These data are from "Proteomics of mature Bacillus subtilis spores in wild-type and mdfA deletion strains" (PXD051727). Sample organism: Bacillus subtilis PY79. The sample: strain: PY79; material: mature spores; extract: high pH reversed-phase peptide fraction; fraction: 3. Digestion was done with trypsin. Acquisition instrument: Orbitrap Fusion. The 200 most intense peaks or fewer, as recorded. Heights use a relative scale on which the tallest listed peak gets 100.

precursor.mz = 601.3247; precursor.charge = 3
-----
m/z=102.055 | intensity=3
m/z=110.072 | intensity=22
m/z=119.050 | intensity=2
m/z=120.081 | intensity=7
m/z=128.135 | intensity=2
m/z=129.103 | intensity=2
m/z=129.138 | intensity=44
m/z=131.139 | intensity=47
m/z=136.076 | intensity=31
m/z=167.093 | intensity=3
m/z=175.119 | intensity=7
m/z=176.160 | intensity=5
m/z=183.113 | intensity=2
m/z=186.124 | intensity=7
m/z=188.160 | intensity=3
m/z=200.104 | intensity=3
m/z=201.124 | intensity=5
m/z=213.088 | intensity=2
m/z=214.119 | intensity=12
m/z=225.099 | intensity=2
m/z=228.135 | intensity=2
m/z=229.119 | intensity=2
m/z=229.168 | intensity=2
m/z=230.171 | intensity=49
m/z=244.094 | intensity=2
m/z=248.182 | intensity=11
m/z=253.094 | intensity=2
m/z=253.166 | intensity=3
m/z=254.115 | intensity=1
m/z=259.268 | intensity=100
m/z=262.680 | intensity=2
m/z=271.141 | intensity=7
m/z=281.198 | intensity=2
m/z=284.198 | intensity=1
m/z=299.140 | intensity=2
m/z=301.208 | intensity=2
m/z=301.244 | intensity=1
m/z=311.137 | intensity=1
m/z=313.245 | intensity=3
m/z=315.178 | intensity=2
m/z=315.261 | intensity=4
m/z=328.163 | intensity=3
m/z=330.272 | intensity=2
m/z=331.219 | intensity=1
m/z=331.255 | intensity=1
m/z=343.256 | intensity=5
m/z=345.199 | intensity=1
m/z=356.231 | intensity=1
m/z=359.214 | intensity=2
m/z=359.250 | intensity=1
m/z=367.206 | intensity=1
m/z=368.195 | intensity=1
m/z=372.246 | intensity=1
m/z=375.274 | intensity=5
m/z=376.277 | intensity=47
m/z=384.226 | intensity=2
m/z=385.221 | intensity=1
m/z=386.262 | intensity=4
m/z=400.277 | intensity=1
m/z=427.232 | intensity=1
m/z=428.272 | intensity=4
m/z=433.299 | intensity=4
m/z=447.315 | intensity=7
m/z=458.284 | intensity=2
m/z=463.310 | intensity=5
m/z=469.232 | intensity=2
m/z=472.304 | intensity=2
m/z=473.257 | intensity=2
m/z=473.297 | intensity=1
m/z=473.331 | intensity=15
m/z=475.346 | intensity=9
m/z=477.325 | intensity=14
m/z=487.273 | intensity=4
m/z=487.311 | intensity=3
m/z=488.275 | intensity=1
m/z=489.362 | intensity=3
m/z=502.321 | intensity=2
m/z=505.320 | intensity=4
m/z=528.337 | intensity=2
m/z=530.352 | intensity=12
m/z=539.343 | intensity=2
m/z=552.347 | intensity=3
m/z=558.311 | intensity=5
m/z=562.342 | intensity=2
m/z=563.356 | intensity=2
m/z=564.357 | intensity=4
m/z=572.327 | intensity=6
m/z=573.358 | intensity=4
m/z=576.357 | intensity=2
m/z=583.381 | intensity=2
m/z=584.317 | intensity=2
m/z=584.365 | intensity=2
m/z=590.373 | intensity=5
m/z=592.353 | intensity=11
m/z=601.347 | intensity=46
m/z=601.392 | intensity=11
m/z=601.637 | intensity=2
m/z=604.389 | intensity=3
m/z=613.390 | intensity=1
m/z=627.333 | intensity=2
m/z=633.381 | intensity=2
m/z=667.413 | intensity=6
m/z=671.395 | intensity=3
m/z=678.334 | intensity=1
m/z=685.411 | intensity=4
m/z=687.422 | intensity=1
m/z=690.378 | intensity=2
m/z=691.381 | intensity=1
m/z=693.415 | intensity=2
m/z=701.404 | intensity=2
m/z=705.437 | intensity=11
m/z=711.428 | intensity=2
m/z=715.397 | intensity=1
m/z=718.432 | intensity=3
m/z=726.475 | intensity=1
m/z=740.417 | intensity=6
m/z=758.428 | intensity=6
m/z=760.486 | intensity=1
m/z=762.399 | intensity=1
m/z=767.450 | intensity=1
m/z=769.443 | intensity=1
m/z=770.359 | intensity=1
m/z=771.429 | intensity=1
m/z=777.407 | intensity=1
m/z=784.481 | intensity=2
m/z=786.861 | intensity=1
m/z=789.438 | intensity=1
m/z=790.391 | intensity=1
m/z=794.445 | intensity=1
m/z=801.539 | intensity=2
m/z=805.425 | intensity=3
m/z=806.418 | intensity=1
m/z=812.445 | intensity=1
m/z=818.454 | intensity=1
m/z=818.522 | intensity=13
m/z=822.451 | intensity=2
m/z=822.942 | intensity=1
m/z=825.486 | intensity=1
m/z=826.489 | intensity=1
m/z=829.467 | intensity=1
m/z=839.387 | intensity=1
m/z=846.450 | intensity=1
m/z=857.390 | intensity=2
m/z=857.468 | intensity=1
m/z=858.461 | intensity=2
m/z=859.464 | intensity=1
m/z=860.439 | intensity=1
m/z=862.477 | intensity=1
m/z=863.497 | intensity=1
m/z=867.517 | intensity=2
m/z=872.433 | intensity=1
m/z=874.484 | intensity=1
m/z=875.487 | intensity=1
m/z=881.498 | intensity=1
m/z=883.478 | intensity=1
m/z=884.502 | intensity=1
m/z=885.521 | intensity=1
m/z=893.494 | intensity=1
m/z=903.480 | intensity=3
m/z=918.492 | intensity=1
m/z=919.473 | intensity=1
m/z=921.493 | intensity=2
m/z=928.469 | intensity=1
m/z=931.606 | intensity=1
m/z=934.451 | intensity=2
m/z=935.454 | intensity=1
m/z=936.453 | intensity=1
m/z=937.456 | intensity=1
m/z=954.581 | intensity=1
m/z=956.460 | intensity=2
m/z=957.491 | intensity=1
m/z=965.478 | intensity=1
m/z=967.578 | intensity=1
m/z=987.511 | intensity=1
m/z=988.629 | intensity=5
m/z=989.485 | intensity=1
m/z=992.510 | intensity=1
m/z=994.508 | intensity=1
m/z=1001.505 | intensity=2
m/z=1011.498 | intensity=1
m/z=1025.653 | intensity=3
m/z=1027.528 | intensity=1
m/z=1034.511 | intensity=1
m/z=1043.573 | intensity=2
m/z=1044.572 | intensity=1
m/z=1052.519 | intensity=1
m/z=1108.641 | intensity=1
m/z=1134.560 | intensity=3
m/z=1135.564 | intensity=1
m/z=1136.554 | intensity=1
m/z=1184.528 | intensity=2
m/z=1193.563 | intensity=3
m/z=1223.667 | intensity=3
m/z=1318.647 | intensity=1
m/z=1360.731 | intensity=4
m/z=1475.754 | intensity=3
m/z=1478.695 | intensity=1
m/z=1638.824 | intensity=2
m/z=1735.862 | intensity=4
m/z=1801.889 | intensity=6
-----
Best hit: [+229.1629]-EQALSYYQDVK[+229.1629] (highly likely)
Modified residues: a TMT 6/10/11-plex tag on the N-terminus and a TMT 6/10/11-plex tag on K11
Theoretical neutral mass: 1800.9664 Da
Cleavages seen: 10 of 10
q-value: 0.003
Marked peaks: intact tag = 230.171, reporter ion = 131.139, y1 = 376.277, reporter ion = 129.138, imm Y = 136.076, y2 = 475.346, b5 = 758.428, b5-H2O = 740.417, b3 = 558.311, y3 = 590.373, b2 = 487.273, b4 = 671.395, imm E = 102.055, b6-H2O = 903.480, y4 = 718.432, reporter ion = 128.135, b6 = 921.493, b1 = 359.214, y4-NH3 = 701.404, b2 13C = 488.275, a6 = 893.494, a1 = 331.219, y1-NH3 = 359.250, y5 = 881.498, y6-NH3 = 1027.528
Likely co-fragmented peptide: [+229.1629]-AAFGNDEVYVEK[+229.1629], charge 3, m/z 600.65; its peaks: b2 = 372.246, y2 = 505.320, y3 = 604.389, b5 = 690.378, y4 = 767.450, b7 = 934.451